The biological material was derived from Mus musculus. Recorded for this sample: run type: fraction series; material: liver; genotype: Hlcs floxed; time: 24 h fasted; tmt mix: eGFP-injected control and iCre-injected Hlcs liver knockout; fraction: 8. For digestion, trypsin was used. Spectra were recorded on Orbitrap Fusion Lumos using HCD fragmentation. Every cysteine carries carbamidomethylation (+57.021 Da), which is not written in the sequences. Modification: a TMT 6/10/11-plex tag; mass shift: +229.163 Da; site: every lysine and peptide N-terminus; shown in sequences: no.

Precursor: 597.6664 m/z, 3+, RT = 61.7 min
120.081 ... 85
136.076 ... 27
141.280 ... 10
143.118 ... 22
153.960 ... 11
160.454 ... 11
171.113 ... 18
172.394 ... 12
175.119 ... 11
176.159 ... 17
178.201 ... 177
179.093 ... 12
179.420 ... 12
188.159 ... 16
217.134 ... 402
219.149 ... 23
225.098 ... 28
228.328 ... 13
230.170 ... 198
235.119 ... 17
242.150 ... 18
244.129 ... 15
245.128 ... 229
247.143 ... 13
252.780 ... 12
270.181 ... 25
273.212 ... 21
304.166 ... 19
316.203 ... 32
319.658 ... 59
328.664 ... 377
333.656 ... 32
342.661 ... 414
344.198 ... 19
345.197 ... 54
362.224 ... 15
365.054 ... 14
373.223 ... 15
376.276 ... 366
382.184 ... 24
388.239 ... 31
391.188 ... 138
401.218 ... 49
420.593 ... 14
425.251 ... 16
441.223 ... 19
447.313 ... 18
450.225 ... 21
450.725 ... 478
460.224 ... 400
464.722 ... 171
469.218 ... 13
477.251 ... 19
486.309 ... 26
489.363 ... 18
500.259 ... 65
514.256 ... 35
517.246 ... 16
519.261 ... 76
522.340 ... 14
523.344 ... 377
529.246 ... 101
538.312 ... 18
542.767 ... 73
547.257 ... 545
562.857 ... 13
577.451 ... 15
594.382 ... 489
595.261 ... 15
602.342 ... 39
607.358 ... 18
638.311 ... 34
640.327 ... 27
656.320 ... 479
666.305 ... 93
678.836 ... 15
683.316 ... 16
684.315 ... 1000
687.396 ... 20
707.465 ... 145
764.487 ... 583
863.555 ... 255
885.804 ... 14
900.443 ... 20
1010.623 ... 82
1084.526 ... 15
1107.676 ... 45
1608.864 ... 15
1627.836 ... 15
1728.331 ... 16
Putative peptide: DDSHPFVGLAFK
P(correct): 99%
Mods: only the fixed ones; Precursor error: +0.3 ppm; Bonds covered: 11 of 11; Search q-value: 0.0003; Protein: Elongation factor G, mitochondrial (Gfm1, Q8K0D5); Species: Mus musculus; Neutral mass: 1789.977 Da
Assignments:
  120.081 imm(F)
  143.118 internal GL-CO
  171.113 internal GL
  217.134 internal PF-CO
  219.149 internal FV-CO
  225.098 internal SH
  230.170 tag ion
  235.119 internal HP
  242.150 internal GLA
  245.128 internal PF
  247.143 internal FV
  270.181 internal VGL
  304.166 internal FVG
  333.656 b4-H2O++
  342.661 b4++
  344.198 internal PFV
  345.197 b1
  376.276 y1
  382.184 b5-H2O++
  391.188 b5++
  401.218 internal PFVG
  460.224 b2
  464.722 b6++
  469.218 internal SHPF
  514.256 b7++
  519.261 a3
  523.344 y2
  529.246 b3-H2O
  542.767 b8++
  547.257 b3
  594.382 y3
  656.320 a4
  666.305 b4-H2O
  684.315 b4
  707.465 y4
  764.487 y5
  863.555 y6
  1010.623 y7
  1084.526 b8
  1107.676 y8